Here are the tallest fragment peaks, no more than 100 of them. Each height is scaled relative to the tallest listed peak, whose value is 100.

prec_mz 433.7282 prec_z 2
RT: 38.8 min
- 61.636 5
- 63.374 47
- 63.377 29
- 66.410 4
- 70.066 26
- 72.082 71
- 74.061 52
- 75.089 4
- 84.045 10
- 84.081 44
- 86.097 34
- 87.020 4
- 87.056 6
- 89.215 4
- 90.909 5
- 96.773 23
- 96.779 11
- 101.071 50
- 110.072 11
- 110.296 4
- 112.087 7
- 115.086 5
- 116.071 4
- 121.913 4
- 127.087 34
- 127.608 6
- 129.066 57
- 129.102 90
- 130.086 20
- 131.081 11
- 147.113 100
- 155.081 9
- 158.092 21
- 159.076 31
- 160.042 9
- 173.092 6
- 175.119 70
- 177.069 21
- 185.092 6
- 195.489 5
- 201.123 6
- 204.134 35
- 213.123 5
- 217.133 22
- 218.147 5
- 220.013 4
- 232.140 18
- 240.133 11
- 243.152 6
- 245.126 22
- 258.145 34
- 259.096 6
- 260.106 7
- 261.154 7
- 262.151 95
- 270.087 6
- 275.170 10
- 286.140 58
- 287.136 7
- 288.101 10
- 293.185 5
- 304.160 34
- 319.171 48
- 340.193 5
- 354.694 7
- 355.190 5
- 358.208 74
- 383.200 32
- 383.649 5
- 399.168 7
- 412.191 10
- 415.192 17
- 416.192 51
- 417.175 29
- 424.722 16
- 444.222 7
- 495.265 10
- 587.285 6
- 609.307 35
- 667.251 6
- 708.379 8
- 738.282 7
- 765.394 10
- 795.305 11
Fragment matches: 70.066: immonium P | 72.082: immonium V | 74.061: a(1) | 84.081: immonium K-NH3 | 87.056: immonium N | 110.072: immonium H | 129.102: y(1)-H2O | 130.086: y(1)-NH3 | 131.081: a(2) | 147.113: y(1) | 159.076: b(2) | 204.134: y(2) | 240.133: b(3)-H2O | 258.145: b(3) | 261.154: y(3) | 354.694: y(7)^2 | 358.208: y(4) | 383.200: y(8)^2 | 424.722: precursor-H2O^2 | 495.265: y(5) | 609.307: y(6) | 708.379: y(7) | 765.394: y(8)
Top candidate: TGVNHPGGK
Certainty: 99%
Molecular formula: C36H59N13O12
Precursor error: +1.4 ppm
Explained intensity: 42%
Bond coverage: 8 of 8
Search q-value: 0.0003
Precursor neutral mass: 865.442 Da

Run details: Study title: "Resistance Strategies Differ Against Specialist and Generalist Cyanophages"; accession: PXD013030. Sample conditions: organism: Synechococcus; treatment: cyanophage infection. The sample was digested using trypsin. MS instrument: Q Exactive | fragmentation: HCD.